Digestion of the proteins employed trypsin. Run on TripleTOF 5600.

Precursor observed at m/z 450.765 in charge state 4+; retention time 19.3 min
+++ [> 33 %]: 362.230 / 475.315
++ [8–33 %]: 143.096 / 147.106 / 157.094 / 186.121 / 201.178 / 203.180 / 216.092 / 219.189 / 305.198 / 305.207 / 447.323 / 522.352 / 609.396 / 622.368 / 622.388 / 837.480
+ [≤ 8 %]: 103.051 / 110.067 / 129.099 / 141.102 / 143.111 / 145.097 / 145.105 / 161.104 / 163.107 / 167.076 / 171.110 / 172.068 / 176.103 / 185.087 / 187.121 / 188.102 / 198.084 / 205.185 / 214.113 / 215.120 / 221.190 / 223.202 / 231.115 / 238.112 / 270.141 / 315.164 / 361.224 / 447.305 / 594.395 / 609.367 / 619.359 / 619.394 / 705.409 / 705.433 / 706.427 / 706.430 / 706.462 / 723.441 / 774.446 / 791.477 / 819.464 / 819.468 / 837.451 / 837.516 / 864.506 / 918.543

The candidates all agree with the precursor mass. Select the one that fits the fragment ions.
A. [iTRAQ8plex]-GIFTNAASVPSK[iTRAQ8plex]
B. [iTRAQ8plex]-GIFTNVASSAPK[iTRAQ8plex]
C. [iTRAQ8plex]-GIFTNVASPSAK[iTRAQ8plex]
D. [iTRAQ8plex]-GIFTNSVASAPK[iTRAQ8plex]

Choice C ([iTRAQ8plex]-GIFTNVASPSAK[iTRAQ8plex]).

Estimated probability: 0.99
Fragment annotation:
y2	522.352
y3	609.396
y3++	305.198
y4	706.430
y6	864.506
b1	362.230
b2	475.315
b3	622.388
b4	723.441
b5	837.480
b4-H2O	705.433
b5-H2O	819.468
b6-H2O	918.543
a2	447.323
a3	594.395
TNV internal	315.164